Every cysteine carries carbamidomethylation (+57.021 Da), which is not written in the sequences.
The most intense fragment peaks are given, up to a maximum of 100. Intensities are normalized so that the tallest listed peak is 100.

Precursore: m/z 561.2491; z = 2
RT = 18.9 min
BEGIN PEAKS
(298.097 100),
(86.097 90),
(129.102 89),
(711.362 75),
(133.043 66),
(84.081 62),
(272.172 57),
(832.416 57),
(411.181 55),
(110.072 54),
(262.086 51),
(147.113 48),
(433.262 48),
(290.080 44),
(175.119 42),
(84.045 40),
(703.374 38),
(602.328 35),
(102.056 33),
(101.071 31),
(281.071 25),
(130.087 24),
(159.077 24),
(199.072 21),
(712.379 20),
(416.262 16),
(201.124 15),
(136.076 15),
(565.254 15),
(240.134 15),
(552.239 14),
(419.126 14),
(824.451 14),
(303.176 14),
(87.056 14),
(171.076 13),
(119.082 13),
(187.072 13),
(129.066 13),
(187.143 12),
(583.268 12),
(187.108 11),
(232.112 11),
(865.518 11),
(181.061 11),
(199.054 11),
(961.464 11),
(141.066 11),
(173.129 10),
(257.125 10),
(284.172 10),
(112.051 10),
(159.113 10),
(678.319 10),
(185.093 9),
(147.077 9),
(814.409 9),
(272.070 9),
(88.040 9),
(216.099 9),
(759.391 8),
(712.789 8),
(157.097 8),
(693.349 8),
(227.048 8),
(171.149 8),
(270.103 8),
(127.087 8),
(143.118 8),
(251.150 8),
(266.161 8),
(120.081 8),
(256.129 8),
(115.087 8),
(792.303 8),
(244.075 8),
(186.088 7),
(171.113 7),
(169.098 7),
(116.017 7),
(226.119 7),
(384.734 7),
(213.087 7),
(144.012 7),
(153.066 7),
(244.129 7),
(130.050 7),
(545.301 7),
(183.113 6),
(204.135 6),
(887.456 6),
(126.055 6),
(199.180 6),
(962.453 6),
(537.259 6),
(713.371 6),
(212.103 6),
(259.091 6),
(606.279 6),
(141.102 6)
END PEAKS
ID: CEETGEIQR (0.99)
PTMs: only the fixed ones
Molecular formula: C43H72N14O19S
Error: +1.6 ppm
Matched intensity: 32%
Organism: Giardia intestinalis
Matched peaks: {"175.119": "y1+", "303.176": "y2+", "416.262": "y3+", "545.301": "y4+", "602.328": "y5+", "703.374": "y6+", "832.416": "y7+", "961.464": "y8+", "290.080": "b2+", "419.126": "b3+", "814.409": "y7-H2O+", "272.070": "b2-H2O+", "133.043": "a1+", "262.086": "a2+", "552.239": "precursor-H2O++", "84.045": "imm E-H2O", "86.097": "imm L/I", "101.071": "imm Q", "102.056": "imm E"}
Likely co-fragmented peptide: CHIPGCLHK (2+, m/z 561.27): y1+ 147.113, y2+ 284.172, b2+ 298.097, b3+ 411.181, b5+ 565.254, y6+ 711.362, y7+ 824.451

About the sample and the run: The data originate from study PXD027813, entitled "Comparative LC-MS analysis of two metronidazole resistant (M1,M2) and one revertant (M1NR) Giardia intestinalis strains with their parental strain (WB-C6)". The sample under study is from Giardia lamblia ATCC 50803. Experimental condition: material: trophozoite cells; medium: TYI-S-33; strain: WB-C6; genotype: parental, metronidazole sensitive. The digest was prepared with trypsin. How were the spectra acquired? On Q Exactive Plus, using HCD.